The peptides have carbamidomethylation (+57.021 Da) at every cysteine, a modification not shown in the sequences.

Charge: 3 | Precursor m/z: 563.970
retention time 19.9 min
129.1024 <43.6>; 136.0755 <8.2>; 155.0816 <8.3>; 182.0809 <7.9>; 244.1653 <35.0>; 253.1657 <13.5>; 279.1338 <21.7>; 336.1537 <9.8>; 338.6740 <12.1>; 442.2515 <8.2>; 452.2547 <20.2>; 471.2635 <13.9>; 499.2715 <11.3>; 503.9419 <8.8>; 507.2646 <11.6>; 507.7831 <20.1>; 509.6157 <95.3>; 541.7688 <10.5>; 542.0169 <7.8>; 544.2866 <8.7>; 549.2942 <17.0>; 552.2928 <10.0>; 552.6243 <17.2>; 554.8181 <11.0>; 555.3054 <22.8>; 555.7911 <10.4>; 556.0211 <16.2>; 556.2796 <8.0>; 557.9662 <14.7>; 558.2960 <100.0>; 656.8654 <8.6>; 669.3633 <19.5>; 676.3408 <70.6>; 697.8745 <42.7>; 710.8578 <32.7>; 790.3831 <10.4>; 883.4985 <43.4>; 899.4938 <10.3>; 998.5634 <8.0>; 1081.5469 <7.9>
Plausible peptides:
1. LRKRMNTNPSRGPY (confidence 90%)
Chemical formula: C71H120N26O20S
Backbone bonds with an ion: 6 of 13
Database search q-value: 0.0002
Taxon: Homo sapiens
Order taken from the database: L1-R2, K3-T7, P9-R11
Ion assignments:
m/z 558.2960: prec-NH3+++
m/z 676.3408: y6
m/z 883.4985: b7-NH3
m/z 697.8745: b12-NH3++
m/z 710.8578: y12++
m/z 279.1338: y2
m/z 507.7831: b8++
m/z 669.3633: b11-NH3++
m/z 557.9662: prec-H2O+++
m/z 253.1657: b2-NH3
m/z 338.6740: y6++
m/z 499.2715: b8-NH3++
m/z 790.3831: y7
m/z 336.1537: y3
m/z 155.0816: GP internal
m/z 136.0755: Y immonium
m/z 442.2515: b7-NH3++
m/z 182.0809: y1

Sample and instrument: The sample was taken from Homo sapiens. Sample conditions: strain: HEK 293T; extract: chymotrypsin digest. Proteolytic enzyme: chymotrypsin. Spectra were acquired by HCD fragmentation; the instrument was Q Exactive.